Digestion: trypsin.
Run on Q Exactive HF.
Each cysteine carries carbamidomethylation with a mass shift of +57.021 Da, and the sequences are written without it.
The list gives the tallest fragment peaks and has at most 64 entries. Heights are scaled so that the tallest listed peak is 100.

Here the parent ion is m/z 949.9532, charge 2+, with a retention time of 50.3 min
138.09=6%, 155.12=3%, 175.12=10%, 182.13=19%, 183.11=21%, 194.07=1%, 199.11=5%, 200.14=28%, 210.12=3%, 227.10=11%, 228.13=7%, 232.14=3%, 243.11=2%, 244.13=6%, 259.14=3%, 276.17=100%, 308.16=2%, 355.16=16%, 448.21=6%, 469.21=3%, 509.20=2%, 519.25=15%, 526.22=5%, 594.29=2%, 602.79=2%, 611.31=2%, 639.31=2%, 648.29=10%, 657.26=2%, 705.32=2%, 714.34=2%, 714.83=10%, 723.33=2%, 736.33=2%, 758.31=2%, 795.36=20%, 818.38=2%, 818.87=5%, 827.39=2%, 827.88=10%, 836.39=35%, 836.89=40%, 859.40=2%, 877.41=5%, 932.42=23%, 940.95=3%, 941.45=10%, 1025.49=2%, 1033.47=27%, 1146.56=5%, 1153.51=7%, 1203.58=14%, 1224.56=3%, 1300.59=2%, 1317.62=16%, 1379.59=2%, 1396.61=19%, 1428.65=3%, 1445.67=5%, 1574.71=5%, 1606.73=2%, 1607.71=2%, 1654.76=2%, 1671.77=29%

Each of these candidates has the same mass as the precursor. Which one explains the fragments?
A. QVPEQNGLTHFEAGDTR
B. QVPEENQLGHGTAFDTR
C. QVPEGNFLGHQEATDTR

Chosen: A (QVPEQNGLTHFEAGDTR). Counting the matched b and y ions gives 16 for A, 8 for B and 8 for C.

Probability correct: 0.99
Ions assigned: y1 (175.12); internal PE-CO (199.11); a2 (200.14); b2-H2O (210.12); internal PE (227.10); b2 (228.13); internal QN (243.11); y2-NH3 (259.14); y2 (276.17); b3-NH3 (308.16); internal PEQ (355.16); y4 (448.21); internal PEQN (469.21); y5 (519.25); internal PEQNG (526.22); internal PEQNGL (639.31); y6 (648.29); y13-H2O²⁺ (714.34); y13-NH3²⁺ (714.83); b7-NH3 (736.33); y7 (795.36); y15-H2O²⁺ (827.39); y15-NH3²⁺ (827.88); y15²⁺ (836.39); y15²⁺ M+1 (836.89); y16-NH3²⁺ (877.41); y8 (932.42); prec-H2O²⁺ (940.95); y9 (1033.47); y10 (1146.56); y11 (1203.58); y12-NH3 (1300.59); y12 (1317.62); y13-NH3 (1428.65); y13 (1445.67); y14 (1574.71); y15-NH3 (1654.76); y15 (1671.77)